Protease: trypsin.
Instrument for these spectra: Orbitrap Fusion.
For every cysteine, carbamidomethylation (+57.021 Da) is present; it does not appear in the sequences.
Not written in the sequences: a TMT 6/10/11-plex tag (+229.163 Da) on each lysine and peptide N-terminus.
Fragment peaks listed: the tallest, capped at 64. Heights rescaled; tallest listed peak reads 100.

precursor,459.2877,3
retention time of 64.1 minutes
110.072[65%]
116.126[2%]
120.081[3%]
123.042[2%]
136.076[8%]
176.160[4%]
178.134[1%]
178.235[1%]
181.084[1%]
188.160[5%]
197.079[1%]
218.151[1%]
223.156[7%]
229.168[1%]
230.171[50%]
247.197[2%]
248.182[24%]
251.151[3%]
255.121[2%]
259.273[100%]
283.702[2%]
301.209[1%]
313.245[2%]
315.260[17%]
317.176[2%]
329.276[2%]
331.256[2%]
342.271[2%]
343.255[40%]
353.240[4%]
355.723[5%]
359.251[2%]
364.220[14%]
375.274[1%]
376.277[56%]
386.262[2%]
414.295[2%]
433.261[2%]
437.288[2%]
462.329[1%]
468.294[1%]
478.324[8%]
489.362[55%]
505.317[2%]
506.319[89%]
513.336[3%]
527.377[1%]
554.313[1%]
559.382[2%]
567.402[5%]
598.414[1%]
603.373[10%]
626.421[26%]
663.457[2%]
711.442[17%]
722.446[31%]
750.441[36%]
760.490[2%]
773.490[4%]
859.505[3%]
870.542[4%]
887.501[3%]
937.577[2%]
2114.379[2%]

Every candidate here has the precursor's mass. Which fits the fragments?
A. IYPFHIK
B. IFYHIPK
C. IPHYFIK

Option A, IYPFHIK. Per candidate, the matched b and y ions number 10 for A, 2 for B and 4 for C.

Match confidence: 99%
What each peak is:
110.072 Imm-H
120.081 Imm-F
136.076 Imm-Y
223.156 internal HI-CO
230.171 tag ion
251.151 internal HI
315.260 a1
343.255 b1
359.251 y1-NH3
376.277 y1
478.324 a2
489.362 y2
506.319 b2
603.373 b3
626.421 y3
722.446 a4
750.441 b4
773.490 y4
859.505 a5
870.542 y5
887.501 b5